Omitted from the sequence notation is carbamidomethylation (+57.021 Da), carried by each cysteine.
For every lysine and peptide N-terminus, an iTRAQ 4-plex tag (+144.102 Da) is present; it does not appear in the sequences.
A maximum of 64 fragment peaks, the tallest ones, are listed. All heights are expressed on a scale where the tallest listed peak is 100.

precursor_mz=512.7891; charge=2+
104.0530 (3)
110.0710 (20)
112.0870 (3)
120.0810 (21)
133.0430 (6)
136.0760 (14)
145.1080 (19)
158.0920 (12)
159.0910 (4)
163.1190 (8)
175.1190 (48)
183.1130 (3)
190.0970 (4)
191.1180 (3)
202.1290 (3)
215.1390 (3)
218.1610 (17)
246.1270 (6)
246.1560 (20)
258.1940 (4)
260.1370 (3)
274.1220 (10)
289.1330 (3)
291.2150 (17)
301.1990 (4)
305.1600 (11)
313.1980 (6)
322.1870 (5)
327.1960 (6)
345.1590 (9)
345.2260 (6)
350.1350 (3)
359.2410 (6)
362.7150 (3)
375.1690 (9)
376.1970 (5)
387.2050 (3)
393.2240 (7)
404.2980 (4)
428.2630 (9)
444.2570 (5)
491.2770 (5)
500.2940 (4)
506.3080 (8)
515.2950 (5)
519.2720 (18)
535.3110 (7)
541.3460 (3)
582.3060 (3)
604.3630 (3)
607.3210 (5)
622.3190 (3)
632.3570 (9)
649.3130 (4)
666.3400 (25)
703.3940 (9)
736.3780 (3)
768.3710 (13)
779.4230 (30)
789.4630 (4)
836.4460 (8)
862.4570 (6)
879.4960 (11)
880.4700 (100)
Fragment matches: 175.1190 y1; 322.1870 y2; 393.2240 y3; 506.3080 y4; 666.3400 y5; 779.4230 y6; 246.1560 b1; 359.2410 b2; 519.2720 b3; 632.3570 b4; 703.3940 b5; 158.0920 y1-NH3; 305.1600 y2-NH3; 376.1970 y3-NH3; 649.3130 y5-NH3; 218.1610 a1; 491.2770 a3; 604.3630 a4; 246.1270 internal IC-CO; 274.1220 internal IC; 345.1590 internal CLA; 387.2050 internal ICL; 112.0870 imm(R-NH3); 120.0810 imm(F); 133.0430 imm(C(cam)); 145.1080 cleaved tag
Ranking: {"TICLAFR": "99%"}
Cleavages seen: 6 of 6; Source protein: Plasma membrane calcium-transporting ATPase 1 (Atp2b1, G5E829); Location: 647-653; Protein's organism: Mus musculus; Precursor neutral mass: 1023.564 Da; Stretches of unproven order: none

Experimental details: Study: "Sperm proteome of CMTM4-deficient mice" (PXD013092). The sample comes from Mus musculus. Recorded for this sample: material: sperm; itraq mix: Cmtm4 knockout and wild type. The peptides come from proteins digested with trypsin. For these measurements the instrument was Q Exactive.